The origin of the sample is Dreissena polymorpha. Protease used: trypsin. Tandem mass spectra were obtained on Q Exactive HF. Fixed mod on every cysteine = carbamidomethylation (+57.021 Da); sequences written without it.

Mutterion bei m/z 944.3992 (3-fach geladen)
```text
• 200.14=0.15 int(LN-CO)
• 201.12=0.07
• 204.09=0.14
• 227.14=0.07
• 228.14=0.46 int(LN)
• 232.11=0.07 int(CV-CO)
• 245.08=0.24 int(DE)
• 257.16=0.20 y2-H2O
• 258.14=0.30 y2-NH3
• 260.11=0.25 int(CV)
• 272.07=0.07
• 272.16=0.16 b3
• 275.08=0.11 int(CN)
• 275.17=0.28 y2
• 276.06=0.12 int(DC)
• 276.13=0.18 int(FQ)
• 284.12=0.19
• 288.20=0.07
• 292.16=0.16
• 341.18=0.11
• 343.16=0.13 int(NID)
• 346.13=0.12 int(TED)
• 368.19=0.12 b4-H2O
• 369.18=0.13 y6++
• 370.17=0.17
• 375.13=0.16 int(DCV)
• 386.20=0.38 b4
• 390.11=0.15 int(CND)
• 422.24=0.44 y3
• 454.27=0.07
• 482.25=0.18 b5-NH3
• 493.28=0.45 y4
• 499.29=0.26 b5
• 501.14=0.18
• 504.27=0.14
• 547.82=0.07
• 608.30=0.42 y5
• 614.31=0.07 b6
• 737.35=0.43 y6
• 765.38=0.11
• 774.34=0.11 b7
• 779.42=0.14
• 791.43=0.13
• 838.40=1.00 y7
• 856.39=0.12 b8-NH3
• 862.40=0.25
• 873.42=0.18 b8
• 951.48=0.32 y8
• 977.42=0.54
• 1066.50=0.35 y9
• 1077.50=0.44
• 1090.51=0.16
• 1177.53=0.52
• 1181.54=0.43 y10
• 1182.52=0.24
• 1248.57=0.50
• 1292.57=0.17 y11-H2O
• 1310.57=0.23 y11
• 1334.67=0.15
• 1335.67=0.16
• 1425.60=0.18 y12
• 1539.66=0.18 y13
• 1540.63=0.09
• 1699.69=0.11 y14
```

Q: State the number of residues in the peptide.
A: Number of residues: 24.

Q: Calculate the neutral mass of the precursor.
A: 2830.176 Da, calculated as (m/z − 1.00728) × 3.

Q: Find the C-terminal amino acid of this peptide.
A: Residue: lysine (K).

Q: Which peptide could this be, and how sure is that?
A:
  SALNIDCVMQCNDEDDLTEDAFQK | 99%

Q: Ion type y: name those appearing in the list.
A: y2, y3, y4, y5, y6, y7, y8, y9, y10, y11, y12, y13 and y14.

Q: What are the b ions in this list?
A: b3, b4, b5, b6, b7 and b8.

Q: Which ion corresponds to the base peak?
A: The peak at m/z 838.40 belongs to y7, i.e. the last 7 residues (TEDAFQK), charge 1+.

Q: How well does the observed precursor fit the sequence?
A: The error is +0.9 ppm, given a calculated m/z of 944.3983.